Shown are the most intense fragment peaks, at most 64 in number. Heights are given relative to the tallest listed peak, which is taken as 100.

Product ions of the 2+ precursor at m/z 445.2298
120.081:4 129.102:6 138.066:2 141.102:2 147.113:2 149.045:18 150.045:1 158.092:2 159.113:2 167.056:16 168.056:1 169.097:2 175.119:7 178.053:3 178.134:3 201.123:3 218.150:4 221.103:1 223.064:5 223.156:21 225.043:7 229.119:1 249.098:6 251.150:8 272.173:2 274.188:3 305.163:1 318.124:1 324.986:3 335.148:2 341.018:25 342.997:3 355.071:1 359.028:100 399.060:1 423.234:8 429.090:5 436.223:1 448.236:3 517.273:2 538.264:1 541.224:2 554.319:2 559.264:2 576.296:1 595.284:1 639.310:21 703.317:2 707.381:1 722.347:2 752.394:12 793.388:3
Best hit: HITDTFR (99%)
Calculated mass: 888.4454 Da; Matched intensity: 26%; Bonds covered: 5 of 6; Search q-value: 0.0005; Termini: one end was not made by the enzyme; Order not fixed by the main ion series: T5-F6
Peak identities: imm(F) = 120.081, y1-NH3 = 158.092, y1 = 175.119, a2 = 223.156, b2 = 251.150, y2-NH3 = 305.163, y3 = 423.234, parent-H2O^2 = 436.223, y4 = 538.264, y5 = 639.310, y6 = 752.394

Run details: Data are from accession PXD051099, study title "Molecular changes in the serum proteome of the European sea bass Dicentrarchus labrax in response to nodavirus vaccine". The sample analysed here came from Dicentrarchus labrax. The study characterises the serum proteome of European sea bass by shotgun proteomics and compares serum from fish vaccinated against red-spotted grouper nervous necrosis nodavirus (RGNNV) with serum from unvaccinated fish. Serum proteins run briefly into SDS-PAGE, excised as a single band, trypsin digested; peptides separated by reverse-phase nanoLC (Vanquish Neo) and analysed label-free on an Orbitrap Exploris 480. Recorded for this sample: material: blood serum. Peptides were generated by digestion with trypsin. Mass spectrometer: Orbitrap Exploris 480.